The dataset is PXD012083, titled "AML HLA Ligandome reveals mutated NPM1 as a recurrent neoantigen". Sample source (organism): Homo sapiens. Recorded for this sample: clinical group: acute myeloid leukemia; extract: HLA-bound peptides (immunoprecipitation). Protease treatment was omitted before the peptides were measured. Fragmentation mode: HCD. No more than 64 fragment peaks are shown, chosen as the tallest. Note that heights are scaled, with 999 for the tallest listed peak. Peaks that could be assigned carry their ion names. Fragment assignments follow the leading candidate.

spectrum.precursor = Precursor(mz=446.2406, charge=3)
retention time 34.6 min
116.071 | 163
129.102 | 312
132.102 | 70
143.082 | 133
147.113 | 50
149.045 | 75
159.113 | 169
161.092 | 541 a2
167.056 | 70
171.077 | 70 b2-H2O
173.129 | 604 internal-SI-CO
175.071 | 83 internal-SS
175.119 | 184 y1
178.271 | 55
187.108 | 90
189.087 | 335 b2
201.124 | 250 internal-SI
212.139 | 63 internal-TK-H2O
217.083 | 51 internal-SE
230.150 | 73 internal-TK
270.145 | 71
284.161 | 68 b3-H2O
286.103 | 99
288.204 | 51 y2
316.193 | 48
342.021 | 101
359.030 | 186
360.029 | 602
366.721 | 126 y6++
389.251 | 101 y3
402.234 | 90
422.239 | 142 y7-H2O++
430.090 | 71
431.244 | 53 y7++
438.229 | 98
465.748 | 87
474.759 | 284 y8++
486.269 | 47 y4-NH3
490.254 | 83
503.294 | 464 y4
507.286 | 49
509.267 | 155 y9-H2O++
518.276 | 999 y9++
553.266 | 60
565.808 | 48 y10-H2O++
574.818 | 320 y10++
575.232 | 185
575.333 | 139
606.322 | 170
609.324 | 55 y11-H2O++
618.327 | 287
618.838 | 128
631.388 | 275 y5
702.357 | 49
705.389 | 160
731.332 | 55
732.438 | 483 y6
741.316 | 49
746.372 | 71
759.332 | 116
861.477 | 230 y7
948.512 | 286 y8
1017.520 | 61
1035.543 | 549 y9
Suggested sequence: TSISSETKNTLR
Match confidence: firm
Molecular formula: C54H97N17O22
Precursor error: +0.4 ppm
Backbone bonds with an ion: 10 of 11
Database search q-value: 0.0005
Protein: DNA mismatch repair protein Msh6 (MSH6, P52701)
Position in protein: 327-338
Protein's organism: Homo sapiens
Order taken from the database: T1-S2